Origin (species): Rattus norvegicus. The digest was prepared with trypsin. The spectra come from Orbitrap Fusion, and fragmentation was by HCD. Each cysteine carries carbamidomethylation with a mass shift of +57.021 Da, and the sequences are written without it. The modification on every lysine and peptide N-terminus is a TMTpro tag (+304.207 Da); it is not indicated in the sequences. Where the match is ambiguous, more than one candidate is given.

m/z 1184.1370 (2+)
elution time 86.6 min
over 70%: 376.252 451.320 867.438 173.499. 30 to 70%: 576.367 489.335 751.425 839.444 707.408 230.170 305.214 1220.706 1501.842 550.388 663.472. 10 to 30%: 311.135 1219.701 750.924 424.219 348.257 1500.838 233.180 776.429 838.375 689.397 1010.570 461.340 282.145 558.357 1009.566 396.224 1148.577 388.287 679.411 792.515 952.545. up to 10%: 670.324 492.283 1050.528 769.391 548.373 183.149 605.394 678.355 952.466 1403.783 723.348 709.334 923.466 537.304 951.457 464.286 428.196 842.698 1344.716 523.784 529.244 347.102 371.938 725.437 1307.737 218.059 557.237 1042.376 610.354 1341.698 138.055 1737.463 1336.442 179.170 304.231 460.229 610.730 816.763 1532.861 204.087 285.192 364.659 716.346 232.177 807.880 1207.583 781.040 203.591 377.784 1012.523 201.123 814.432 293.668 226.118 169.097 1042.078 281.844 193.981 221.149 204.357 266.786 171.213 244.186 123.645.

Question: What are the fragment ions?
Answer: y1 +K 451.320; y2 +V 550.388; y3 +L 663.472; y4 +E 792.515; y5 +C 952.545; y6 +G 1009.566; y8 +PL 1219.701; y8 2+ 610.354; y10 +PS 1403.783; y11 +P 1500.838; y11 2+ 750.924; b1 +A 376.252; b2 +L 489.335; b3 +S 576.367; b4 +M 707.408; b5 +C 867.438; b8 +PPS 1148.577; b3-H2O 558.357; b4-H2O 689.397; a1 348.257; a2 461.340; a3 548.373; a4 679.411; a5 839.444; internal LS 201.123; internal GC 218.059; internal PPS 282.145; internal GCE 347.102; internal PLGC 428.196; internal PPSPL 492.283; internal PLGCE 557.237; internal PLGCEL 670.324; tag ion 305.214; y6 isotope 1010.570; y8 isotope 1220.706; y11 isotope 1501.842

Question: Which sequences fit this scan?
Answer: ALSMCPPSPLGCELVK - 99%